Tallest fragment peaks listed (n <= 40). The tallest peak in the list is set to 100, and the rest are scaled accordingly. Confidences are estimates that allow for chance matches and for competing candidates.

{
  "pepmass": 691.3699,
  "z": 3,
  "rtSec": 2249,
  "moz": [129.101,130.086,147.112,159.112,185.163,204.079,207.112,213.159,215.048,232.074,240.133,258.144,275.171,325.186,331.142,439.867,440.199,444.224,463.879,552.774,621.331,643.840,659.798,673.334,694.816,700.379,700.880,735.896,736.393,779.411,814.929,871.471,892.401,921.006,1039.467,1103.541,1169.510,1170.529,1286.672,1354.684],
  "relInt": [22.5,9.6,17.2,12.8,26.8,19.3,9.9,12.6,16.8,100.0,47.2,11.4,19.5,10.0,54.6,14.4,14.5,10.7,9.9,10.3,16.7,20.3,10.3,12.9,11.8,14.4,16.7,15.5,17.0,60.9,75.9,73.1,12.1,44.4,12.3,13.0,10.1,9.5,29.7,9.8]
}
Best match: AC(+57.02)VLASAIGASTRPEAEIQK
Match confidence: fairly high, 90%
Modified residues: carbamidomethylation on C2
Matched intensity: 73%
Backbone bonds with an ion: 9 of 19
Protein's organism: Caenorhabditis elegans
Peak labels: 129.101 y1-H2O, 130.086 y1-NH3, 147.112 y1, 185.163 internal-VL-CO, 204.079 a2, 213.159 internal-VL, 232.074 b2, 258.144 y2-NH3, 275.171 y2, 331.142 b3, 444.224 b4, 643.840 y12++, 673.334 b7, 700.379 y13++, 700.880 y13++ isotope, 735.896 y14++, 736.393 y14++ isotope, 779.411 y15++, 814.929 y16++, 871.471 y17++, 921.006 y18++, 1286.672 y12

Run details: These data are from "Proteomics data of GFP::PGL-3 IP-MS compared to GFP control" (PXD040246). The biological source of the sample is Caenorhabditis elegans. The sample: material: embryos; treatment: heat stress (26 °C); extract: GFP-Trap immunoprecipitation. Cleaved with trypsin. These are HCD spectra acquired on Orbitrap Exploris 480.